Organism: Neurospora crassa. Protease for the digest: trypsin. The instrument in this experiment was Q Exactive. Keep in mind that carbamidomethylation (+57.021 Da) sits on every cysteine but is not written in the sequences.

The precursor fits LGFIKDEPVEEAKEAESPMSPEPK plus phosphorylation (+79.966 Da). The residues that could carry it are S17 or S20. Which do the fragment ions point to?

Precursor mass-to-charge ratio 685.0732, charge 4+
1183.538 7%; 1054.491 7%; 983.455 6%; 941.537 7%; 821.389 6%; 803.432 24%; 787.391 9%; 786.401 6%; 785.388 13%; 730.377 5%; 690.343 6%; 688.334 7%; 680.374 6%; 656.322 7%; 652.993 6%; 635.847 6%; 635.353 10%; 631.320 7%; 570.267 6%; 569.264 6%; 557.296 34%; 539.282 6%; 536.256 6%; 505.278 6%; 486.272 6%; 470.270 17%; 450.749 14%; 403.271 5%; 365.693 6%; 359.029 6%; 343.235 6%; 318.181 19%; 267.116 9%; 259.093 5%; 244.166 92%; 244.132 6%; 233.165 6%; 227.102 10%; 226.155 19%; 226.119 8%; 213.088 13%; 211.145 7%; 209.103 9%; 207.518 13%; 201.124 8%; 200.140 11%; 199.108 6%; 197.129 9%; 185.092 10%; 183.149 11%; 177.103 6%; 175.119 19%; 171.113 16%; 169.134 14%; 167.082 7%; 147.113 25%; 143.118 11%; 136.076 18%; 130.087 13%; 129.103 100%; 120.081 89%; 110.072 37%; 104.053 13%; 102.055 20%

Answer: S17 (LGFIKDEPVEEAKEAES(ph)PMSPEPK). The assignment to S17 agrees with y5 at 557.296, y6 at 688.334 and y7 at 785.388, while the assignment to S20 does not.

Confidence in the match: very high, 99%
Labelled peaks:
y1-H2O	129.103
y2	244.166
imm. F	120.081
y5	557.296
y1	147.113
b7	803.432
imm. E	102.055
b3	318.181
y2-H2O	226.155
b2	171.113
int PV-CO	169.134
b8 2+	450.749
imm. M	104.053
y1-NH3	130.087
y7	785.388
int AK	200.140
a2	143.118
int EP	227.102
int SP	185.092
int PV	197.129
y11-H3PO4	1183.538
int SP-H2O	167.082
b12-NH3 2+	656.322
y10-H3PO4	1054.491
y6	688.334
y9-H3PO4	983.455
int KD	244.132
int EP-CO	199.108
y5-H2O	539.282
b7-NH3	786.401
int EE	259.093